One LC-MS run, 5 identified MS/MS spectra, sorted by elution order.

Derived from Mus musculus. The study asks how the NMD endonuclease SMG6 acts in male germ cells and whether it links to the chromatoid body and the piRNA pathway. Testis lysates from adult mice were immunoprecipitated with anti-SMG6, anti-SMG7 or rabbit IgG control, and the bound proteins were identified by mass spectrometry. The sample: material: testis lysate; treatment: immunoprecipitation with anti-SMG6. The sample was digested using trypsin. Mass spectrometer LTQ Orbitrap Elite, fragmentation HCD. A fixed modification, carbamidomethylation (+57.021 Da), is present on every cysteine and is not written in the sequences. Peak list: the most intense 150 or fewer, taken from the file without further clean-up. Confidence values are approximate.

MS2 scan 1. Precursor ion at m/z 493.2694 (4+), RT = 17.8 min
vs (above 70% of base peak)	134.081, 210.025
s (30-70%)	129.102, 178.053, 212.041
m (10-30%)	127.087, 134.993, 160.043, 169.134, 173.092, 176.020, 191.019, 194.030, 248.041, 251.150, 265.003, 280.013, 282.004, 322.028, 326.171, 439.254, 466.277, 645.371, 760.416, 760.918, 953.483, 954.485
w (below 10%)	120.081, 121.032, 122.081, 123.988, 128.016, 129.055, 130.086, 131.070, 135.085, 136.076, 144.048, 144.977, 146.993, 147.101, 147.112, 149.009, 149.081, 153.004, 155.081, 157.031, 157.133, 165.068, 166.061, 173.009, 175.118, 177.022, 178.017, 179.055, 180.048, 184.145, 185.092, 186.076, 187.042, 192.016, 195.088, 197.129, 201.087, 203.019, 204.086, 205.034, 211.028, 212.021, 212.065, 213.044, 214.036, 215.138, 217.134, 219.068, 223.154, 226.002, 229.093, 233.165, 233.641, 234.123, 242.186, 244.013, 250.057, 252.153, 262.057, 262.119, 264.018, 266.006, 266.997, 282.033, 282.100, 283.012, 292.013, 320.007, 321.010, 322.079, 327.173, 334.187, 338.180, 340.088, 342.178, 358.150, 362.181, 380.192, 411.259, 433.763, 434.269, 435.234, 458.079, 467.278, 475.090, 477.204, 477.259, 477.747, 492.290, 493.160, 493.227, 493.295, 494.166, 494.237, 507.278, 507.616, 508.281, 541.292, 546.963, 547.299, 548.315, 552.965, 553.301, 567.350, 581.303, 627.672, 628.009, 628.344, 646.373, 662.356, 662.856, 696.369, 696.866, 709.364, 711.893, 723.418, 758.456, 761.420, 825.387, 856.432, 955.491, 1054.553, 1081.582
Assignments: 147.112 -> y1 +K, 466.277 -> y3 +YR, 233.641 -> y3 2+, 581.303 -> y4 +D, 709.364 -> y5 +Q, 856.432 -> y6 +F, 953.483 -> y7 +P, 1081.582 -> y8 +K, 541.292 -> y8 2+, 662.356 -> y10 2+ +EL, 711.893 -> y11 2+ +V, 760.416 -> y12 2+ +P, 507.278 -> y12 3+, 552.965 -> y13 3+ +H, 201.087 -> b2 +AE, 129.102 -> y1-H2O, 130.086 -> y1-NH3, 173.092 -> a2, 120.081 -> imm F, 136.076 -> imm Y, 467.278 -> y3 13C, 507.616 -> y12 3+ 13C, 553.301 -> y13 3+ 13C, 662.856 -> y10 2+ 13C, 760.918 -> y12 2+ 13C, 761.420 -> y12 2+ 13C2, 954.485 -> y7 13C, 955.491 -> y7 13C2
Peptide call: AELHPVELKPFQDYRK
How sure: 90%

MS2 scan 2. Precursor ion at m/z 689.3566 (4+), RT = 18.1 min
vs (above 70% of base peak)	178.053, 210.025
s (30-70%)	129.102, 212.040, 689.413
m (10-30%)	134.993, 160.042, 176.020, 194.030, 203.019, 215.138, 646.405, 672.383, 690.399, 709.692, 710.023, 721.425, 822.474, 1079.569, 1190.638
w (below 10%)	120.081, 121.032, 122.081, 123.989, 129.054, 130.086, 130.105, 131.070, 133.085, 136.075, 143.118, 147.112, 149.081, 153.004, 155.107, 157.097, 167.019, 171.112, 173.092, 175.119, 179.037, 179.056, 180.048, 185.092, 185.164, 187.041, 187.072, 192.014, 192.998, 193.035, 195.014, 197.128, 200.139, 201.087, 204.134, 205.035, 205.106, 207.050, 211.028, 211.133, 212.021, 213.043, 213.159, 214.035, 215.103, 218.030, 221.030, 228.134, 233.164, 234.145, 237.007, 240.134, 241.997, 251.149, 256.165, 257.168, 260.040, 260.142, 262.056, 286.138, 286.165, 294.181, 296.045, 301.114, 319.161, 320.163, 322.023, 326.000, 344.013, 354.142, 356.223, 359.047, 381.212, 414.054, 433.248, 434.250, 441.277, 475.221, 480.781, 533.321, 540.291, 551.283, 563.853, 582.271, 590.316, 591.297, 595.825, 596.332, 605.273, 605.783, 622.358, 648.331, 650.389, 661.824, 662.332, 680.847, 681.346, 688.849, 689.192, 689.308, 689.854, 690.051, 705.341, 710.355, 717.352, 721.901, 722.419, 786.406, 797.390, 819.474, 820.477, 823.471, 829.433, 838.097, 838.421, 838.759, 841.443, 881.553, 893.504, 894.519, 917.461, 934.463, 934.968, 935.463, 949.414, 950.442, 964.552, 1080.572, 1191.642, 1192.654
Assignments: 147.112 -> y1 +K, 234.145 -> y2 +S, 381.212 -> y3 +F, 622.358 -> y5 +QL, 721.425 -> y6 +V, 1190.638 -> y10, 595.825 -> y10 2+, 838.097 -> y22 3+, 129.102 -> y1-H2O, 130.086 -> y1-NH3, 480.781 -> y8-H2O 2+, 797.390 -> b7-H2O, 215.138 -> a2, 120.081 -> imm F, 130.105 -> y1-H2O 13C, 596.332 -> y10 2+ 13C, 1191.642 -> y10 13C, 1192.654 -> y10 13C2
Peptide call: EISQSRNPSVSEHLPDEKVQLFSK
How sure: 90%

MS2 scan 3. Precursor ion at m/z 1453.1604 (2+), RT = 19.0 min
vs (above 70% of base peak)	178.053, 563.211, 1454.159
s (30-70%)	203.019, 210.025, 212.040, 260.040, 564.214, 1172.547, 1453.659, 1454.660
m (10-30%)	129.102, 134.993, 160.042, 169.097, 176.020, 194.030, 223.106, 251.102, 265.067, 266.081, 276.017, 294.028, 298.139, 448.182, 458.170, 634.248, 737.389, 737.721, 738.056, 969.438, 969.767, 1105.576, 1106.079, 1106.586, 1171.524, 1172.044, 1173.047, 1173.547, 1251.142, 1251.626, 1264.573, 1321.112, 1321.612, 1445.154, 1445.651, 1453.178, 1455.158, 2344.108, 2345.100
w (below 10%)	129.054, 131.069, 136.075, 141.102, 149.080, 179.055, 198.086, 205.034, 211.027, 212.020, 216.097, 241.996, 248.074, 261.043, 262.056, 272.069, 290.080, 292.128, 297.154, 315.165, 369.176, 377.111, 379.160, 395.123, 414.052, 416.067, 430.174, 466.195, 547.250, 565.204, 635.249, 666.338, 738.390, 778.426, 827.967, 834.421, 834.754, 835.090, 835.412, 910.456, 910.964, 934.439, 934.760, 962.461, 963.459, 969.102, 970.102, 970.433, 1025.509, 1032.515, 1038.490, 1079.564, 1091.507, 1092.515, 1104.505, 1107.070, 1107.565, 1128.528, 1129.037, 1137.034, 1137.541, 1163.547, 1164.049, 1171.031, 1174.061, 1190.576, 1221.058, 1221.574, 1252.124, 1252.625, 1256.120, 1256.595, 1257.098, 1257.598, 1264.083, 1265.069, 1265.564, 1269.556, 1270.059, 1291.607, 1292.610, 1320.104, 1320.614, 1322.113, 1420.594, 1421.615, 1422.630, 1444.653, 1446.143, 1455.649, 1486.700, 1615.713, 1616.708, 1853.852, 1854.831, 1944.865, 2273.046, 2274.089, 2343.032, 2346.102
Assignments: 266.081 -> y2 +CS, 395.123 -> y3 +E, 563.211 -> y5 +PA, 634.248 -> y6 +A, 962.461 -> y9 +KSL, 1091.507 -> y10 +E, 1190.576 -> y11 +V, 1291.607 -> y12 +T, 1171.031 -> y21 2+, 1264.083 -> y23 2+ +SV, 251.102 -> b2 +SY, 379.160 -> b3 +Q, 466.195 -> b4 +S, 1420.594 -> b12, 1172.044 -> b21 2+, 1256.120 -> b23 2+ +PA, 1320.614 -> b24 2+ +E, 248.074 -> y2-H2O, 377.111 -> y3-H2O, 448.182 -> b4-H2O, 547.250 -> b5-H2O, 1163.547 -> b21-NH3 2+, 223.106 -> a2, 1444.653 -> precursor-NH3 2+, 297.154 -> int(QSV-H2O), 298.139 -> int(PAE), 315.165 -> int(QSV), 369.176 -> int(APAE), 458.170 -> int(PAEC), 136.075 -> imm Y, 564.214 -> y5 13C, 635.249 -> y6 13C, 963.459 -> y9 13C, 1092.515 -> y10 13C, 1164.049 -> b21-NH3 2+ 13C, 1171.524 -> y21 2+ 13C, 1172.547 -> b21 2+ 13C, 1173.047 -> b21 2+ 13C2, 1173.547 -> b21 2+ 13C3, 1292.610 -> y12 13C, 1321.112 -> b24 2+ 13C, 1321.612 -> b24 2+ 13C2, 1322.113 -> b24 2+ 13C3, 1445.154 -> precursor-NH3 2+ 13C, 1445.651 -> precursor-NH3 2+ 13C2, 1446.143 -> precursor-NH3 2+ 13C3
Peptide call: SYQSVTCQVTHEGHTVEKSLAPAECS
How sure: 99%

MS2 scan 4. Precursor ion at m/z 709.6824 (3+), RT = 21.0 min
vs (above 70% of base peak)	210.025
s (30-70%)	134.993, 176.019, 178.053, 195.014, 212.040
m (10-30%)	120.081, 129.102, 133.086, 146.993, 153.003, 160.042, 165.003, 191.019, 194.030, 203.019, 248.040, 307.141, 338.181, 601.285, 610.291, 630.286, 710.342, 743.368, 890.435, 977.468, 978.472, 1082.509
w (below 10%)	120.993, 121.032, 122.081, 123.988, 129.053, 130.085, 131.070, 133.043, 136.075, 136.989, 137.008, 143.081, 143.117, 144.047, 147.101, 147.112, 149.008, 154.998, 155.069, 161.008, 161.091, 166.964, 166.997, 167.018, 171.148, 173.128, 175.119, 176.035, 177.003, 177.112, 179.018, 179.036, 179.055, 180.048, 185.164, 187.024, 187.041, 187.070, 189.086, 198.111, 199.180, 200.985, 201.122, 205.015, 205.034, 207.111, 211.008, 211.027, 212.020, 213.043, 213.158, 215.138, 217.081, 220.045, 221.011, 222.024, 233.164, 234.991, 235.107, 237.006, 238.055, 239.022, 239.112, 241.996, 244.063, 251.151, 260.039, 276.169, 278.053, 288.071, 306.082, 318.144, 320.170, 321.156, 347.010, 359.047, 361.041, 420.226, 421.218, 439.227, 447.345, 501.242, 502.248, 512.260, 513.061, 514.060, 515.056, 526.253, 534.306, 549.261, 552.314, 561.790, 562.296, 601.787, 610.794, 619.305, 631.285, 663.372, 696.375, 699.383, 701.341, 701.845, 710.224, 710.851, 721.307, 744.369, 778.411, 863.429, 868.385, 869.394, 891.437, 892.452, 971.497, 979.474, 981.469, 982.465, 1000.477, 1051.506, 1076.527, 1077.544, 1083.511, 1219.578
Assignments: 175.119 -> y1 +R, 338.181 -> y2 +Y, 501.242 -> y3 +Y, 630.286 -> y4 +E, 743.368 -> y5 +L, 890.435 -> y6 +F, 977.468 -> y7 +S, 1076.527 -> y8 +V, 189.086 -> b2 +ST, 663.372 -> b6, 778.411 -> b7 +D, 1051.506 -> b10 +GSE, 526.253 -> b10 2+, 619.305 -> b12 2+ +VS, 320.170 -> y2-H2O, 321.156 -> y2-NH3, 318.144 -> b3-H2O, 1219.578 -> b12-H2O, 610.291 -> b12-H2O 2+, 161.091 -> a2, 120.081 -> imm F, 136.075 -> imm Y, 502.248 -> y3 13C, 610.794 -> b12-H2O 2+ 13C, 631.285 -> y4 13C, 744.369 -> y5 13C, 891.437 -> y6 13C, 978.472 -> y7 13C, 979.474 -> y7 13C2
Peptide call: STFKKADGSEVSFLEYYR
How sure: 99%

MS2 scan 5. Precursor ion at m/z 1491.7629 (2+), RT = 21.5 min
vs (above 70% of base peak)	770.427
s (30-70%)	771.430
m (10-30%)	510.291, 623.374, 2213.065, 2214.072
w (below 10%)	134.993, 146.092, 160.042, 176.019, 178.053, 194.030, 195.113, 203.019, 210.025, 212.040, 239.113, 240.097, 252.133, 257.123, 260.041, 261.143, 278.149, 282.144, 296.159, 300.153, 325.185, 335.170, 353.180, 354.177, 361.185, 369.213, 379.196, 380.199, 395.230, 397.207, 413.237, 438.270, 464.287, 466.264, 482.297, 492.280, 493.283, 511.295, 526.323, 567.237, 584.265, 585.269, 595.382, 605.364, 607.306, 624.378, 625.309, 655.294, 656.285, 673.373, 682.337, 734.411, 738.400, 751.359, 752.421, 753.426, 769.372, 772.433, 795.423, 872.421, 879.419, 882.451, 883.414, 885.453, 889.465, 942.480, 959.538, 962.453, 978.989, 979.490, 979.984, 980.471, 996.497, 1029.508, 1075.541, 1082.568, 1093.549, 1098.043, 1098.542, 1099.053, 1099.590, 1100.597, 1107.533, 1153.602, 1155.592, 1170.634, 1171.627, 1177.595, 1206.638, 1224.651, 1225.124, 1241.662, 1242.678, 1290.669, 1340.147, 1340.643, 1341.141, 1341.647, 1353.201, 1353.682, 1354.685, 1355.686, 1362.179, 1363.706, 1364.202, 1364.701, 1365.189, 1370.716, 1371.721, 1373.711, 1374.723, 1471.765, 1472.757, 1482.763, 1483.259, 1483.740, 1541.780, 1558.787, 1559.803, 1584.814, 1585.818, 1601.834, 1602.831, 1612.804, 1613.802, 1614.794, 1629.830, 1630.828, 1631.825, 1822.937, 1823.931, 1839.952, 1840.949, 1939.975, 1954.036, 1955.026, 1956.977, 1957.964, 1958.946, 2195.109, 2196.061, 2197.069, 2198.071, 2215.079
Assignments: 261.143 -> y2 +LE, 673.373 -> y6, 770.427 -> y7 +P, 885.453 -> y8 +D, 942.480 -> y9 +G, 1029.508 -> y10 +S, 1353.682 -> y13 +PIN, 1612.804 -> y16 +TSA, 1363.706 -> y27 2+, 257.123 -> b2 +QQ, 354.177 -> b3 +P, 889.465 -> b8, 1099.590 -> b10 +PI, 1170.634 -> b11 +A, 1241.662 -> b12 +A, 1370.716 -> b13 +E, 1471.765 -> b14 +T, 1558.787 -> b15 +S, 1629.830 -> b16 +A, 1839.952 -> b18 +PI, 1954.036 -> b19 +N, 2213.065 -> b22 +SGD, 752.421 -> y7-H2O, 239.113 -> b2-H2O, 240.097 -> b2-NH3, 872.421 -> b8-NH3, 1082.568 -> b10-NH3, 1153.602 -> b11-NH3, 1224.651 -> b12-NH3, 1541.780 -> b15-NH3, 1822.937 -> b18-NH3, 2195.109 -> b22-H2O, 2196.061 -> b22-NH3, 1098.043 -> b22-H2O 2+, 1601.834 -> a16, 1482.763 -> precursor-H2O 2+, 1483.259 -> precursor-NH3 2+, 195.113 -> int(PP), 252.133 -> int(PPG), 278.149 -> int(PPT-H2O), 282.144 -> int(PTT-H2O), 296.159 -> int(PPT), 300.153 -> int(PTT), 325.185 -> int(PIN), 369.213 -> int(SAPI), 397.207 -> int(PPTT), 413.237 -> int(PTTI), 510.291 -> int(PPTTI), 526.323 -> int(PTTIL), 584.265 -> int(PINSGD), 623.374 -> int(PPTTIL), 511.295 -> int(PPTTI) 13C, 585.269 -> int(PINSGD) 13C, 624.378 -> int(PPTTIL) 13C, 753.426 -> y7-H2O 13C, 771.430 -> y7 13C, 772.433 -> y7 13C2, 1098.542 -> b22-H2O 2+ 13C, 1099.053 -> b22-H2O 2+ 13C2, 1100.597 -> b10 13C, 1171.627 -> b11 13C, 1354.685 -> y13 13C, 1355.686 -> y13 13C2, 1364.202 -> y27 2+ 13C, 1364.701 -> y27 2+ 13C2, 1371.721 -> b13 13C, 1472.757 -> b14 13C, 1559.803 -> b15 13C, 1602.831 -> a16 13C, 1613.802 -> y16 13C, 1614.794 -> y16 13C2, 1630.828 -> b16 13C, 1631.825 -> b16 13C2, 1823.931 -> b18-NH3 13C, 1840.949 -> b18 13C, 1955.026 -> b19 13C, 2197.069 -> b22-NH3 13C, 2198.071 -> b22-NH3 13C2, 2214.072 -> b22 13C, 2215.079 -> b22 13C2
Peptide call: QQPPGPRQPIAAETSAPINSGDPPTTILE
How sure: 99%